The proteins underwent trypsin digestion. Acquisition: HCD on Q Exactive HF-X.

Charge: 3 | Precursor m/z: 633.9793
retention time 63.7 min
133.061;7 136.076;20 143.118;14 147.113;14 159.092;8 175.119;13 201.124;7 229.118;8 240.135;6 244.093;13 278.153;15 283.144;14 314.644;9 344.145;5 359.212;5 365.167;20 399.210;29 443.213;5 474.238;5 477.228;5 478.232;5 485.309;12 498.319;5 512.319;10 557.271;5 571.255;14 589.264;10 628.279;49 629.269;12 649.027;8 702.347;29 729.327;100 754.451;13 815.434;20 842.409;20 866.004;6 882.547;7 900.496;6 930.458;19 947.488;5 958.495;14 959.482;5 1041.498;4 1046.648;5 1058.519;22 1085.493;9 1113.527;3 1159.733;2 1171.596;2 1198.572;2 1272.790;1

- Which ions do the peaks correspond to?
  175.119: y1 +R
399.210: y3 +HS
571.255: y5 +GD
628.279: y6 +G
314.644: y6++
729.327: y7 +T
365.167: y7++
842.409: y8 +I
1085.493: y10 +DQ
1198.572: y11 +L
359.212: b3 +KMV
474.238: b4 +D
589.264: b5 +D
702.347: b6 +L
815.434: b7 +L
930.458: b8 +D
1058.519: b9 +Q
1171.596: b10 +I
477.228: y9-NH3++
1041.498: b9-NH3
201.124: internal DL-CO
229.118: internal DL
244.093: internal DQ
344.145: internal DDL
443.213: internal VDDL

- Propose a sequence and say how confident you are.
  KMVDDLLDQITGGDHSR 99%

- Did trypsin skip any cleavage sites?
  Missed cleavage count: 1; located after K1.

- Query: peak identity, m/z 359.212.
  The peak at m/z 359.212 is assigned to b3, which represents the first 3 residues (KMV), charge 1+.